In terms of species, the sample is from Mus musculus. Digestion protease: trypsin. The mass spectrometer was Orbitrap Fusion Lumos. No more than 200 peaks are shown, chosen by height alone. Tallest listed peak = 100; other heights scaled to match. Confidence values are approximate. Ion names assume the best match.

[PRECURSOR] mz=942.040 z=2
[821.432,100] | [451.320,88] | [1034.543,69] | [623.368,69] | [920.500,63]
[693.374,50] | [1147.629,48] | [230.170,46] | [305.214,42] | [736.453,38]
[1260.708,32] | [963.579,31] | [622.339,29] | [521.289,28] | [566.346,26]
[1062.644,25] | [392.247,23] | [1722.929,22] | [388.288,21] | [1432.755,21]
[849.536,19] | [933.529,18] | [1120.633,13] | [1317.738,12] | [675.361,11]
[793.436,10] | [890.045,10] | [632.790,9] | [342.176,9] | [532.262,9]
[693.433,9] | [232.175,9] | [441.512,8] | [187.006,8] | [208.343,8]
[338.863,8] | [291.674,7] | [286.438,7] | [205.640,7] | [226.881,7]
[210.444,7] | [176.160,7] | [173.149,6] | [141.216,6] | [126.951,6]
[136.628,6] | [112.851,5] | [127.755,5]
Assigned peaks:
305.214  whole tag
342.176  internal QVN
392.247  b1
451.320  y1
521.289  b2
566.346  y2
622.339  b3
623.368  y3
675.361  b4-H2O
693.374  b4
736.453  y4
793.436  a5
821.432  b5
849.536  y5
920.500  b6
933.529  precursor-NH3^2
963.579  y6
1034.543  b7
1062.644  y7
1147.629  b8
1260.708  b9
1317.738  b10
1432.755  b11
Likeliest peptide: [+304.2071]-SETAQVNLLGDK[+304.2071] - almost certain
Calculated monoisotopic mass: 1882.0657 Da; Matched intensity: 77%; Bond coverage: 11 of 11; Protein: Peptide-N(4)-(N-acetyl-beta-glucosaminyl)asparagine amidase (Ngly1, Q9JI78); Order taken from the database: none